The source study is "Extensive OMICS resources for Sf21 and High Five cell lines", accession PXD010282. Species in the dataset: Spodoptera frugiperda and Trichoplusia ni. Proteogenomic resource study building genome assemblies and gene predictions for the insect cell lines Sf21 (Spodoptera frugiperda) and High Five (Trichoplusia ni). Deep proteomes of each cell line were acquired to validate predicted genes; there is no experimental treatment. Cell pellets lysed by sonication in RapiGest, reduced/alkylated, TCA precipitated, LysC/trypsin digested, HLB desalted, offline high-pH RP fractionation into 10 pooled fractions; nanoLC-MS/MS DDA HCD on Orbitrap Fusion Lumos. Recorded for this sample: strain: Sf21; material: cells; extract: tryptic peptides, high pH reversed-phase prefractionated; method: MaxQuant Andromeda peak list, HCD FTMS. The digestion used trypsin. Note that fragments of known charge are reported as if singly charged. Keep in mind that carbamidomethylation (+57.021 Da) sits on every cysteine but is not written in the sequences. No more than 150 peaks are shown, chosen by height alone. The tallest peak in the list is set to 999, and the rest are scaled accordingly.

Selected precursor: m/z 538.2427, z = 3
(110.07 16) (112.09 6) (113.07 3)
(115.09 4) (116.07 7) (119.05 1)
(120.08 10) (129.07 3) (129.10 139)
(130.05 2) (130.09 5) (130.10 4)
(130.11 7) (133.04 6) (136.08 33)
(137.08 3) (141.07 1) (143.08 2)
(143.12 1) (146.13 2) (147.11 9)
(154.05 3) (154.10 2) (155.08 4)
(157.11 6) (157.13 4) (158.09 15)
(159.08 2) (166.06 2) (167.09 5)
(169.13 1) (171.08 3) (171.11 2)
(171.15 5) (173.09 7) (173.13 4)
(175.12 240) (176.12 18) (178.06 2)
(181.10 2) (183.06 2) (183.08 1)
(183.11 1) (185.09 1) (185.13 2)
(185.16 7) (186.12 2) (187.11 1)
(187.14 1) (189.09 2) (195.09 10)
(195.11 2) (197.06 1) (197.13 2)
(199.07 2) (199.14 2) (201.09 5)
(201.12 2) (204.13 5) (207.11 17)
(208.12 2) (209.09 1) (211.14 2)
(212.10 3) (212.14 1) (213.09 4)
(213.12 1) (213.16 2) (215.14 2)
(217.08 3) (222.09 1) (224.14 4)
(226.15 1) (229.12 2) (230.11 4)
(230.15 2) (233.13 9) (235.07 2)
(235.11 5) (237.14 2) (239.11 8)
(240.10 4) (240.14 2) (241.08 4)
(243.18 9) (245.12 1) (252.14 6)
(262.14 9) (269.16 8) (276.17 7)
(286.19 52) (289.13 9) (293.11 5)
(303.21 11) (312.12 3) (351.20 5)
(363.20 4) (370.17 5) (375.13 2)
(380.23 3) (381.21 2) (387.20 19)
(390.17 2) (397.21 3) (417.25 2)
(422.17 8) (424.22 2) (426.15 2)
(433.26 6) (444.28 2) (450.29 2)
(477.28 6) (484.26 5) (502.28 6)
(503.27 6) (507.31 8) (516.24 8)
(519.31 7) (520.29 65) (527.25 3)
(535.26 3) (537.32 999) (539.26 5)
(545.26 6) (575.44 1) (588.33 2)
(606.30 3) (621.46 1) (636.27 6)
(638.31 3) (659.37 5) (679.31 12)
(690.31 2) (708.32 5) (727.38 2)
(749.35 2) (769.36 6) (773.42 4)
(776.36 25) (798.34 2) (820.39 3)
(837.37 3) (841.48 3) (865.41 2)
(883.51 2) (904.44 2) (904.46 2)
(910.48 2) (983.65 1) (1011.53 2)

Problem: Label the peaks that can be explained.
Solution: imm. R-NH3 (112.09) | imm. Y (136.08) | imm. Y+i (137.08) | y(1)-H2O (157.11) | y(1)-NH3 (158.09) | y(1) (175.12) | y(1)+i (176.12) | a(2) (230.15) | b(2)-H2O (240.14) | y(3)-NH3 (370.17) | y(3) (387.20) | internal YEP (390.17) | y(4) (516.24) | b(5)-H2O (527.25) | b(5) (545.26) | y(5) (679.31) | b(6)-H2O (690.31) | b(6) (708.32) | y(6) (776.36) | b(7) (837.37)

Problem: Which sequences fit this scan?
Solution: KEASEYEPYEPDR (confident)